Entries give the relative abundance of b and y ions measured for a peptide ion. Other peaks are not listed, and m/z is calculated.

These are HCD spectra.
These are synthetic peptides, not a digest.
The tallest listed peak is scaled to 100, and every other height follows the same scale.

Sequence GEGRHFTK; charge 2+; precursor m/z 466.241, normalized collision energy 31
<pre>
147.113   100 <y1>
248.160   91 <y2>
684.321   43 <b6>
537.253   34 <b5>
785.369   33 <b7>
400.194   27 <b4>
745.410   26 <y6>
373.209   25 <y6 2+>
342.664   24 <b6 2+>
395.229   11 <y3>
393.188   10 <b7 2+>
187.071   8 <b2>
</pre>

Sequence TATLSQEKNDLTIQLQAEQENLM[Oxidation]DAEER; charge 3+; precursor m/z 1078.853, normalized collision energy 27
<pre>
1450.611   100 <y12>
993.431   98 <y8>
1379.574   75 <y11>
766.304   72 <y6>
1122.473   72 <y9>
1250.532   70 <y10>
1415.738   61 <b13>
619.268   60 <y5>
1201.606   51 <b11>
304.162   51 <y2>
504.241   48 <y4>
1302.654   48 <b12>
1578.670   46 <y13>
772.402   43 <b14 2+>
879.388   43 <y7>
433.204   42 <y3>
651.830   42 <b12 2+>
928.492   39 <b17 2+>
828.944   33 <b15 2+>
1088.522   28 <b10>
1543.796   26 <b14>
1691.754   23 <y14>
274.140   21 <b3>
175.119   20 <y1>
1656.880   18 <b15>
846.381   15 <y14 2+>
731.357   15 <b7>
708.372   14 <b13 2+>
892.973   13 <b16 2+>
173.092   13 <b2>
602.314   10 <b6>
789.839   9 <y13 2+>
625.770   9 <y10 2+>
544.765   9 <b10 2+>
1784.939   9 <b16>
1235.127   8 <b22 2+>
973.495   8 <b9>
601.307   8 <b11 2+>
387.224   7 <b4>
1819.813   7 <y15>
1121.563   7 <b20 2+>
859.452   7 <b8>
1424.667   6 <y24 2+>
474.256   6 <b5>
910.410   6 <y15 2+>
1252.600   5 <y21 2+>
725.809   5 <y12 2+>
1985.019   5 <b18>
993.013   5 <b18 2+>
1317.122   4 <y22 2+>
1057.042   3 <b19 2+>
</pre>

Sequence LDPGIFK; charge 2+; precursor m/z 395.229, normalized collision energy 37
<pre>
294.181   100 <y2>
561.340   42 <y5>
464.287   41 <y4>
147.113   39 <y1>
229.118   20 <b2>
281.173   19 <y5 2+>
407.265   9 <y3>
383.193   3 <b4>
676.366   1 <y6>
</pre>

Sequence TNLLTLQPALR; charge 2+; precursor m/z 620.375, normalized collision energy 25
<pre>
798.483   100 <y7>
329.182   72 <b3>
216.098   67 <b2>
911.567   55 <y8>
456.287   53 <y8 2+>
456.293   53 <y4>
697.436   37 <y6>
584.352   36 <y5>
1024.651   20 <y9>
442.266   17 <b4>
543.314   9 <b5>
656.398   5 <b6>
784.456   5 <b7>
512.829   4 <y9 2+>
175.119   3 <y1>
399.745   2 <y7 2+>
288.203   1 <y2>
359.240   1 <y3>
569.851   1 <y10 2+>
1065.630   1 <b10>
952.546   1 <b9>
</pre>

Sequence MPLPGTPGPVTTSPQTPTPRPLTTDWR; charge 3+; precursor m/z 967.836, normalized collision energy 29
<pre>
361.198   100 <y2>
1153.100   74 <y21 2+>
342.185   49 <b3>
1280.661   41 <y24 2+>
597.307   21 <b6>
848.433   14 <b9>
1271.155   12 <b25 2+>
978.003   11 <y17 2+>
229.101   10 <b2>
1076.063   9 <y19 2+>
1104.574   8 <y20 2+>
1232.135   8 <y23 2+>
1337.203   8 <y25 2+>
927.479   7 <y16 2+>
833.439   7 <y14 2+>
876.955   4 <y15 2+>
1203.624   4 <y22 2+>
175.119   3 <y1>
439.237   3 <b4>
751.381   2 <b8>
670.359   2 <y11 2+>
947.502   1 <b10>
1385.730   1 <y26 2+>
888.457   1 <y7>
1236.629   1 <b13>
1027.537   1 <y18 2+>
720.883   1 <y12 2+>
571.309   1 <y9 2+>
476.225   1 <y3>
</pre>